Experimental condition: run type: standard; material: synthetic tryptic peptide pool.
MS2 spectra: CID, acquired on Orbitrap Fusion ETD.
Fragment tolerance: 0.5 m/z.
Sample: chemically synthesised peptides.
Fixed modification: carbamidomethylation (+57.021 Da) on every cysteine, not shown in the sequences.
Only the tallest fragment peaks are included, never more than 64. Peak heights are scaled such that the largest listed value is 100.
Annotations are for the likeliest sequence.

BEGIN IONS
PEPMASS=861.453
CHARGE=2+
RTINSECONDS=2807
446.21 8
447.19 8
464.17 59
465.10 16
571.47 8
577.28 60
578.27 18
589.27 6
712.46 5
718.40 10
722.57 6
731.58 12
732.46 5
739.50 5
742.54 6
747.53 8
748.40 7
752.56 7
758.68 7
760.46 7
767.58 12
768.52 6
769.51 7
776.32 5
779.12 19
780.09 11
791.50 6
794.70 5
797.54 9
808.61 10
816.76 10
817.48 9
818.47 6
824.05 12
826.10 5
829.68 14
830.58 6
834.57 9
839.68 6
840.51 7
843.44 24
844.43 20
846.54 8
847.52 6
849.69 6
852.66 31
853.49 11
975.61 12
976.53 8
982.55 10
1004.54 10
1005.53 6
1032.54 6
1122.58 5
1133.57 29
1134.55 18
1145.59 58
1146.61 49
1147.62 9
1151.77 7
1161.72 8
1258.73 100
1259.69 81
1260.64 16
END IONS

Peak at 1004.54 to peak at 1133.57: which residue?
Observed 129.03, residue mass 129.04, matched to glutamate (E).

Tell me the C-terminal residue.
F (phenylalanine).

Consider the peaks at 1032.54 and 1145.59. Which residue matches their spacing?
It works out to 113.05, which fits leucine or isoleucine (L/I) (residue mass 113.08).

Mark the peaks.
{"y4": 464.17, "y5": 577.28, "y7": 747.53, "y9": 1004.54, "y10": 1133.57, "y13^2": 731.58, "b5": 589.27, "b6": 718.40, "b7": 846.54, "b8": 975.61, "b9": 1032.54, "b10": 1145.59, "b11": 1258.73, "b14^2": 779.12, "y4-H2O": 446.21, "y4-NH3": 447.19, "parent-H2O^2": 852.66, "y4 iso1": 465.10, "y5 iso1": 578.27, "b8 iso1": 976.53, "y9 iso1": 1005.53, "y10 iso1": 1134.55, "b10 iso1": 1146.61, "b11 iso1": 1259.69}

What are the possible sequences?
LFQSIEKEGILPNSF, fairly high, 90%

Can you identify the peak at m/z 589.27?
Identity of m/z 589.27: b5 - the first 5 residues (LFQSI), charge 1+.